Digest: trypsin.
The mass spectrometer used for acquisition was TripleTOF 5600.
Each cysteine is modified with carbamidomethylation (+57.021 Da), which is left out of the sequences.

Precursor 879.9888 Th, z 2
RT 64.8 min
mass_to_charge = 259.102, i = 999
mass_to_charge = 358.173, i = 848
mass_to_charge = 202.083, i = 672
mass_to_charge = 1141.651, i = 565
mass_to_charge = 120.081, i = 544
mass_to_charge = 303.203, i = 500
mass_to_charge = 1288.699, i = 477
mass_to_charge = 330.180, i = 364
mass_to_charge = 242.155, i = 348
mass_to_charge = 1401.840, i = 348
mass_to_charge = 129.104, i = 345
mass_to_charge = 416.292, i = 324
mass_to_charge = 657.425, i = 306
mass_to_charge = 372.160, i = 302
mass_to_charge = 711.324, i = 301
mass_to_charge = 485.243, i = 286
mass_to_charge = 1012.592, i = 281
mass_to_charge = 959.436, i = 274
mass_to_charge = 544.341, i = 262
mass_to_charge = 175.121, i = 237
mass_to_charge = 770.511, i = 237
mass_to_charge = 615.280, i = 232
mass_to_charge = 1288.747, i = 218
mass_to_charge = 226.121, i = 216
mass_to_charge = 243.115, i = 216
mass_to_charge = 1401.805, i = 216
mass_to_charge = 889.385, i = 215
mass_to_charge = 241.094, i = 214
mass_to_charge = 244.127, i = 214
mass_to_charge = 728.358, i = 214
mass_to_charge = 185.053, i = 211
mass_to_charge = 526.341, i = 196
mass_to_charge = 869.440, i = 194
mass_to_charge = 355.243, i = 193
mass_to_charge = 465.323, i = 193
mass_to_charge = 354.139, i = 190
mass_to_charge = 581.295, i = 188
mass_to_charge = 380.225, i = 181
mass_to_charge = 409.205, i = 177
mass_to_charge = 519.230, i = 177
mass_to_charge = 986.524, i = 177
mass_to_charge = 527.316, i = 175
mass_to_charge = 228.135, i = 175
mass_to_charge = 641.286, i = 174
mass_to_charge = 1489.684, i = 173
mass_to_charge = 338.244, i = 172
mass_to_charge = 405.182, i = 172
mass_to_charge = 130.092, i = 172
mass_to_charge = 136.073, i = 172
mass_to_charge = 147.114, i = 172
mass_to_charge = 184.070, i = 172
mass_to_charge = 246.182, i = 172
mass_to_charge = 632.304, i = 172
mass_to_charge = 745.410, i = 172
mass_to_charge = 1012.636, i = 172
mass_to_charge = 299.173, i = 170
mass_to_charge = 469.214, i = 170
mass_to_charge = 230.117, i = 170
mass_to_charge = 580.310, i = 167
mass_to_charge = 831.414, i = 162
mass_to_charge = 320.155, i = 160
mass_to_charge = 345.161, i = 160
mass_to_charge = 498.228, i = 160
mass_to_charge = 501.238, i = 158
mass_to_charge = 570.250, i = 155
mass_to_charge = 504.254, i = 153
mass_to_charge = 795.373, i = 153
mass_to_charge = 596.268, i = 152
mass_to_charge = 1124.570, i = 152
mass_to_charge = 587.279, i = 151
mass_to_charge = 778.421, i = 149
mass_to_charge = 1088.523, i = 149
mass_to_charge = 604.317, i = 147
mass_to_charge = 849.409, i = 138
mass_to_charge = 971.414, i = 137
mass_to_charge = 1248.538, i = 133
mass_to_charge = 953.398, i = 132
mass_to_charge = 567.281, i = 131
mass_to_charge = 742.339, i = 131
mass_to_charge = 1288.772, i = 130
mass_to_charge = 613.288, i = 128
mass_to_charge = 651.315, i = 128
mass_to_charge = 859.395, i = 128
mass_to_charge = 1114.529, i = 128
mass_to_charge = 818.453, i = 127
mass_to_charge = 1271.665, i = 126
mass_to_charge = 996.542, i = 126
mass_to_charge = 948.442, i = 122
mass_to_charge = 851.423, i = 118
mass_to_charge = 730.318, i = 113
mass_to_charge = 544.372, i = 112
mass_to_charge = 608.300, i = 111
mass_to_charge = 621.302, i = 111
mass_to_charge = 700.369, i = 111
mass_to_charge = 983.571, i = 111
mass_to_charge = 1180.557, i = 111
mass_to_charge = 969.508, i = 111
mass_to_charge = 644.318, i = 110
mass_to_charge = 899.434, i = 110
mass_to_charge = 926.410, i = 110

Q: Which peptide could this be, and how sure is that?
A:
* NSGVLFENQLLQIGVK [99%]

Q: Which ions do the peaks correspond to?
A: 120.081 = immonium F, 129.104 = y1-H2O, 147.114 = y1, 184.070 = b2-H2O, 185.053 = b2-NH3, 202.083 = b2, 241.094 = b3-H2O, 246.182 = y2, 259.102 = b3, 299.173 = internal QIG, 303.203 = y3, 330.180 = a4, 358.173 = b4, 416.292 = y4, 527.316 = y5-NH3, 544.341 = y5, 657.425 = y6, 770.511 = y7, 1141.651 = y10, 1288.747 = y11, 1401.805 = y12

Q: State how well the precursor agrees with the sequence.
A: The calculated m/z comes out at 879.9911, for an error of -2.6 ppm.

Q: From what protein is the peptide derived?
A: AP-2 complex subunit alpha-1 (Ap2a1, P17426), residues 751 to 766.

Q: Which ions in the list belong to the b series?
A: b2, b3 and b4.